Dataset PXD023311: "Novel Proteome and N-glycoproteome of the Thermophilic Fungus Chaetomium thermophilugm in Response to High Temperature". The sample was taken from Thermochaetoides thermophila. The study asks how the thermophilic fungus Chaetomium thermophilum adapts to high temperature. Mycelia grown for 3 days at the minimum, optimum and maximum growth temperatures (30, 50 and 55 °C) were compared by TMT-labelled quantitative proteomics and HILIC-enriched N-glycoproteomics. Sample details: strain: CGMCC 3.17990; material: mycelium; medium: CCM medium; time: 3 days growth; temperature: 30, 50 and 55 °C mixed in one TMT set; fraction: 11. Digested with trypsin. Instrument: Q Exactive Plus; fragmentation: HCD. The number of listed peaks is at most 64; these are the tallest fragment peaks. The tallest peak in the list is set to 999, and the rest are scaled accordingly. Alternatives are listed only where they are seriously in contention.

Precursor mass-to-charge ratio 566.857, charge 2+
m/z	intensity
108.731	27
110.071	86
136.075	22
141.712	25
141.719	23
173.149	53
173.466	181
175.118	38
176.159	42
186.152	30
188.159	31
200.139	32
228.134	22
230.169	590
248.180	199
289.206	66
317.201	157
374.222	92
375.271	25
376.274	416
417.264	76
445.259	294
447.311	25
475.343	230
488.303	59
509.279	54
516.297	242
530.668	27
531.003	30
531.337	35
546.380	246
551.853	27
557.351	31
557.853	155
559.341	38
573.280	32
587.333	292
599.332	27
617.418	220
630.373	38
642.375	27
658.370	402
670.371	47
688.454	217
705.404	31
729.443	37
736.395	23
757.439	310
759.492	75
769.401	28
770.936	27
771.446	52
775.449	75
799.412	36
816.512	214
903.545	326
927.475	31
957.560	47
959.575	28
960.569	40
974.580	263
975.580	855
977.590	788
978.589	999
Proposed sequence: (tmt)-SGAAAAVK(tmt) - 99%
Modified residues: a TMT 6/10/11-plex tag on the N-terminus and a TMT 6/10/11-plex tag on K8 | Backbone bonds with an ion: 7 of 7 | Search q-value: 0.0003 | Source protein: Pre-mRNA-processing factor 19 (CTHT_0072540, G0SFY0) | Location: 395-402 | Species: Chaetomium thermophilum | Order not shown by the fragments: none
Assignments: {"230.17": "whole tag", "289.21": "a_1+", "317.20": "b_1+", "374.22": "b_2+", "376.27": "y_1+", "417.26": "a_3+", "445.26": "b_3+", "475.34": "y_2+", "488.30": "a_4+", "516.30": "b_4+", "546.38": "y_3+", "557.85": "prec-H2O++", "559.34": "a_5+", "587.33": "b_5+", "617.42": "y_4+", "630.37": "a_6+", "658.37": "b_6+", "688.45": "y_5+", "729.44": "a_7+", "757.44": "b_7+", "759.49": "y_6+", "816.51": "y_7+"}